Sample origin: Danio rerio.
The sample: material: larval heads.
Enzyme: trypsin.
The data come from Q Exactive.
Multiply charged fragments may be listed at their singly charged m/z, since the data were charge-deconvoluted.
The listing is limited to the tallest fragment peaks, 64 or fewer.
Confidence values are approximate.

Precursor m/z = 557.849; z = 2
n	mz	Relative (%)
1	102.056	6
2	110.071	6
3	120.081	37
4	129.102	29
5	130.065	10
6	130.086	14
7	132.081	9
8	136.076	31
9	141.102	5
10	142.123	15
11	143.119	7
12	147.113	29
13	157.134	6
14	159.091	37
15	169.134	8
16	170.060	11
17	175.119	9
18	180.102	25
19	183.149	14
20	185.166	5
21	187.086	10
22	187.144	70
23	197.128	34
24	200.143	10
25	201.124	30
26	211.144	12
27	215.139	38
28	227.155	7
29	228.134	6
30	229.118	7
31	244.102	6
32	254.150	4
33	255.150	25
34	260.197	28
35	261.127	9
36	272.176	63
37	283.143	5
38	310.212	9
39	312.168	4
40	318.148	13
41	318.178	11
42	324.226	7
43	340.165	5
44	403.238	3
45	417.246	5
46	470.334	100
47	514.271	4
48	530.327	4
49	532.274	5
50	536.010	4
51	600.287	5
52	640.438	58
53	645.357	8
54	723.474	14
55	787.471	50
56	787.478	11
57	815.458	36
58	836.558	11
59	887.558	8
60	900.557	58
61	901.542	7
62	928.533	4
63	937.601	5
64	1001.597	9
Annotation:
147.113 → y1
260.197 → y2
470.334 → y4
640.438 → y6
787.478 → y7
900.557 → y8
1001.597 → y9
215.139 → b2
532.274 → b5
645.357 → b6
129.102 → y1-H2O
130.086 → y1-NH3
723.474 → y7-CH4SO
836.558 → y8-CH4SO
937.601 → y9-CH4SO
197.128 → b2-H2O
310.212 → b3-H2O
514.271 → b5-H2O
187.144 → a2
183.149 → internal IP-CO
211.144 → internal IP
261.127 → internal LM(+15.99)
318.148 → internal LM(+15.99)G
324.226 → internal IPI
Putative peptide: ITLM(+15.99)GIPILK
Probability: 99%
Modifications: oxidation on M4
Bonds covered: 8 of 9
Source protein: Agrin (agrn, A0A8M9PKT2)
Protein positions: 1786-1795
Neutral mass: 1113.683 Da